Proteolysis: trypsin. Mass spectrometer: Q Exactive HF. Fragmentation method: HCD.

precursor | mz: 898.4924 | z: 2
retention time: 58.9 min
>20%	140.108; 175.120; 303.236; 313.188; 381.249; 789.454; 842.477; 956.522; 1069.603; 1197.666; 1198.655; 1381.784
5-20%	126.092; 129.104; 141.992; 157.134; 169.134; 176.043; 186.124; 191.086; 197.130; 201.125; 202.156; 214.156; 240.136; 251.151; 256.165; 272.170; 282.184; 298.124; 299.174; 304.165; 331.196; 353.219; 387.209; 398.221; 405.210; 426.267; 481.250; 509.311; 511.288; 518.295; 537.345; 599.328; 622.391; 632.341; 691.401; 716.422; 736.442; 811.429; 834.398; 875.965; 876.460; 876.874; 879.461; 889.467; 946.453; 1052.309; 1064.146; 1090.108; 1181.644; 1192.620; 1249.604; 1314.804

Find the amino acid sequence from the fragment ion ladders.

Precursor neutral mass is 1794.970 Da (m/z 898.4924, charge state 2+).

y ladder as read from the C-terminus, with water plus a proton (19.018) as the base:
y1 175.120: +156.102 = R
y2 304.165: +129.045 = E
y3 405.210: +101.045 = T
y4 518.295: +113.085 = L/I
y5 632.341: +114.046 = N
y7 842.477: +210.136 = tentatively L/I + P, order unknown
y8 956.522: +114.045 = N
y9 1069.603: +113.081 = L/I
y10 1197.666: +128.063 = Q
y? 1381.784: +184.118 = tentatively A + L/I, order unknown
MH+ minus the last y ion: 414.19 = a gap that this step does not resolve

So far the sequence reads [gap 414.19][gap 184.118]QLN[gap 210.136]NLTER, with masses in place of the unread parts. Leu and Ile weigh the same, so both are written L.

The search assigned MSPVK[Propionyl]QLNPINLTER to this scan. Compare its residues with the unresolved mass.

414.19 = MSPV (calculated 414.194)
184.118 = K[Propionyl] (calculated 184.121)
210.136 = PI (calculated 210.137)
Whole peptide: calculated 1794.966 Da, measured 1794.970.

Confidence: 90%
Matched peaks:
- 175.12: y1 +R
- 304.17: y2 +E
- 405.21: y3 +T
- 518.30: y4 +L
- 632.34: y5 +N
- 842.48: y7 +PI
- 956.52: y8 +N
- 1069.60: y9 +L
- 1197.67: y10 +Q
- 1381.78: y11 +K[Propionyl]
- 691.40: y11++
- 789.45: y13++ +PV
- 599.33: b5
- 811.43: b14++
- 298.12: b3-H2O
- 191.09: a2
- 169.13: int. PV-CO
- 197.13: int. PV
- 313.19: int. K[Propionyl]Q
- 381.25: int. PVK[Propionyl]
- 509.31: int. PVK[Propionyl]Q
- 736.44: int. PVK[Propionyl]QLN